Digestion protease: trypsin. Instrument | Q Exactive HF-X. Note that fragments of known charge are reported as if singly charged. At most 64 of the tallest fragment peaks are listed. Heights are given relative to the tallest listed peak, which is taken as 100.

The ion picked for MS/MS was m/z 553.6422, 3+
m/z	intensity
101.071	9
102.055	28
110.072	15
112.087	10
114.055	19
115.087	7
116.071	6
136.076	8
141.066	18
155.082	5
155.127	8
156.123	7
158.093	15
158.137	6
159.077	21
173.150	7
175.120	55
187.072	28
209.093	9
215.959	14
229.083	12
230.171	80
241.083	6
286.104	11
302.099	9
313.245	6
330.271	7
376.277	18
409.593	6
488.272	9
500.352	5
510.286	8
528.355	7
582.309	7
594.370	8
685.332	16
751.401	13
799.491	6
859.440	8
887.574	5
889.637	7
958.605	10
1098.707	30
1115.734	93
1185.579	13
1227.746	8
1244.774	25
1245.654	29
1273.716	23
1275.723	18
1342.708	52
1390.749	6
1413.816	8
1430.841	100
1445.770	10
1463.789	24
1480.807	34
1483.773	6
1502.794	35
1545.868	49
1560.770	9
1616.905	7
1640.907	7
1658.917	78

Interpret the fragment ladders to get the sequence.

With m/z 553.6422 and charge 3+, the precursor has a neutral mass of 1657.905 Da.

The y ions, taken from the C-terminus, build up from water plus a proton (19.018):
y1 175.120: +156.102 = R
y3 889.637: +714.517 = perhaps K(+229.16) + K(+229.16)
y5 1115.734: +226.097 = a gap (could be E + P, in either order)
y6 1244.774: +129.040 = E
y(n) 1430.841: +186.067 = a gap (could be W, or A + D, or E + G, in either order)
y(n) 1545.868: +115.027 = D
Whole peptide (MH+) minus the last y ion: 113.04 = A with the terminal +42.01

b series, N-terminal end first, starting from the mass of a proton (1.007):
b1 114.055: +113.048 = A with the terminal +42.01
b2 229.083: +115.028 = D
b3 286.104: +57.021 = G

The complement of y 1244.774 lies 129.04 from b 286.104: E

Result: [+42.0106]-ADGEE{226.097}{714.517}R, incomplete where a mass is shown.

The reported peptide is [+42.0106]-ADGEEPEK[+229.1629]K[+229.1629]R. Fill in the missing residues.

226.097 = PE (calculated 226.095)
714.517 = K[+229.1629]K[+229.1629] (calculated 714.516)
The whole peptide comes to 1657.904 Da, against 1657.905 measured.

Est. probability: 0.99
Peak labels: 102.055: immonium E, 112.087: immonium R-NH3, 114.055: b1, 158.093: y1-NH3, 175.120: y1, 229.083: b2, 230.171: intact tag, 286.104: b3, 302.099: DGE internal, 889.637: y3, 1098.707: y5-NH3, 1115.734: y5, 1227.746: y6-NH3, 1244.774: y6, 1413.816: y8-NH3, 1430.841: y8, 1545.868: y9, 1658.917: precursor